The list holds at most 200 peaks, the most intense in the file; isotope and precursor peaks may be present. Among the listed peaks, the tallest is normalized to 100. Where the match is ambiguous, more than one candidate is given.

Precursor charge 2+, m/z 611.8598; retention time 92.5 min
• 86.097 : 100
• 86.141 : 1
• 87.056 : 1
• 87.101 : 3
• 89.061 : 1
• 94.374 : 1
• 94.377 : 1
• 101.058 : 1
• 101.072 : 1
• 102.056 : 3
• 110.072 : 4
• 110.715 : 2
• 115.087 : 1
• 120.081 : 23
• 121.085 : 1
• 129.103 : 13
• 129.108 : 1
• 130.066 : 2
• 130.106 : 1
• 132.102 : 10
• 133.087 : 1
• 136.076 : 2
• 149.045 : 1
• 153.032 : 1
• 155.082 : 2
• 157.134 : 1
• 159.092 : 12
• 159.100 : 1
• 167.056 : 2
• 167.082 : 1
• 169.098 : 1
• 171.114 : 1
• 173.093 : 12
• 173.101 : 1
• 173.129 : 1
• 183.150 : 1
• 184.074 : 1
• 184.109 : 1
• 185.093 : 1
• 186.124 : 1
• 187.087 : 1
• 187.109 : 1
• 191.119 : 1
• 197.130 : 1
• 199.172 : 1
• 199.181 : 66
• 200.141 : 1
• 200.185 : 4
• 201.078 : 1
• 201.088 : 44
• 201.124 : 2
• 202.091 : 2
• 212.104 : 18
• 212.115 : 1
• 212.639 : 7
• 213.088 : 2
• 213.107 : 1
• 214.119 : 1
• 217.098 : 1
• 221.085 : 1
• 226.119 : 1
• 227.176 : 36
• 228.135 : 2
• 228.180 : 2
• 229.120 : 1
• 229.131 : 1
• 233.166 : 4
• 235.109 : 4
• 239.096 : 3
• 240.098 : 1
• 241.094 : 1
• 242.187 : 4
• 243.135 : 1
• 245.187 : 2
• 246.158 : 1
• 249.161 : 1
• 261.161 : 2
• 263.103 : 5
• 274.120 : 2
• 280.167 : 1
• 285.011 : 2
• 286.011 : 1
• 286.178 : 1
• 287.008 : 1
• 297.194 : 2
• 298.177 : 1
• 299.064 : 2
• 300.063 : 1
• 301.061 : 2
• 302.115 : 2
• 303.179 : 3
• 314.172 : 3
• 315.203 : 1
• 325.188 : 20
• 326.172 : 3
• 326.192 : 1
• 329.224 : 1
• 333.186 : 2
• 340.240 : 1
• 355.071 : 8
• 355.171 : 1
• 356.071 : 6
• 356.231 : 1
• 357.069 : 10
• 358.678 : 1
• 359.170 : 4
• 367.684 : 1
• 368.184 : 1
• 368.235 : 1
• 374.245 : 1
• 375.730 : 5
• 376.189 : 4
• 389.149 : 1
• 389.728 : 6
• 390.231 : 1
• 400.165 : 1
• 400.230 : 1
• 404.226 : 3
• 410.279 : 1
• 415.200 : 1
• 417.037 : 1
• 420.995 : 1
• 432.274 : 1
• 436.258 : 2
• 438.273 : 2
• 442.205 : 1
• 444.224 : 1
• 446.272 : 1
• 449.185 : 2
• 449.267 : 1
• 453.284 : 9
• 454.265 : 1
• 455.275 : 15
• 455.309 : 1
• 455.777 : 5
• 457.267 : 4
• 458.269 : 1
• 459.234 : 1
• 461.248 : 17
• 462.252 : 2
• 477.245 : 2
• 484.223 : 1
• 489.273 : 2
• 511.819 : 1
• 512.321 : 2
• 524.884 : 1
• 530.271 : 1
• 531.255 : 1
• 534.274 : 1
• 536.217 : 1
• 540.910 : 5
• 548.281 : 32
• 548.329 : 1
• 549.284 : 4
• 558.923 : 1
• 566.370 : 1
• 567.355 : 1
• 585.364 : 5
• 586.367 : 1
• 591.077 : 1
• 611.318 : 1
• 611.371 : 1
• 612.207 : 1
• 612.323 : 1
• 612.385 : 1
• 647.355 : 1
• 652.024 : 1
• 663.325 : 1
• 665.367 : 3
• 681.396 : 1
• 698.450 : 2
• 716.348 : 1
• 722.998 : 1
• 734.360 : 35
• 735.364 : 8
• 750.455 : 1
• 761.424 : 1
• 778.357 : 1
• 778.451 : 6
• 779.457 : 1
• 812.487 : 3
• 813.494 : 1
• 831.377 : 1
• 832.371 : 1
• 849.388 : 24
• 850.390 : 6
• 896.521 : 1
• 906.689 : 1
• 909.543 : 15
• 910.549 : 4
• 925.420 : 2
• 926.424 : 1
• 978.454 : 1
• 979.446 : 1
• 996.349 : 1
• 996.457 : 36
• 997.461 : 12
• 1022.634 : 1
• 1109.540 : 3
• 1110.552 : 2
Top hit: AEIPNIKPDIL (confident)
Molecular formula: C56H95N13O17
Precursor error: +6.7 ppm
Intensity explained: 37%
Protein match: Cleavage and polyadenylation specificity factor subunit 3 (CPSF3, Q9UKF6)
Protein positions: 191-201
Taxon: Homo sapiens
Neutral mass: 1221.705 Da
Residues whose order the peaks leave open: A1-E2, P8-D9
Ions assigned:
86.097,imm. L/I
87.056,imm. N
87.101,imm. L/I M+1
102.056,imm. E
132.102,y1
173.093,a2
201.088,b2
202.091,b2 M+1
227.176,y2-H2O
228.180,y2-H2O M+1
245.187,y2
286.178,a3
314.172,b3
325.188,int(IPN)
326.172,int(PDI)
326.192,int(IPN) M+1
356.231,int(NIK)
438.273,int(IPNI)
446.272,y8-H2O^2
453.284,int(PNIK)
454.265,int(IKPD)
455.275,y8^2
455.777,y8^2 M+1
457.267,y4
458.269,y4 M+1
511.819,y9^2
512.321,y9^2 M+1
567.355,y5-H2O
585.364,y5
586.367,y5 M+1
665.367,int(PNIKPD)
698.450,y6
812.487,y7
813.494,y7 M+1
909.543,y8
910.549,y8 M+1
1022.634,y9

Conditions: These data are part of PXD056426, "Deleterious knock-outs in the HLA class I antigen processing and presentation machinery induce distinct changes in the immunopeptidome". Material from Homo sapiens was analysed. The sample: strain: HAP1; material: cultured cells; extract: HLA class I immunopeptides (W6/32 immunoprecipitation). Keep in mind that nobody digested this sample with a protease before measuring it. These are HCD spectra acquired on Q Exactive HF.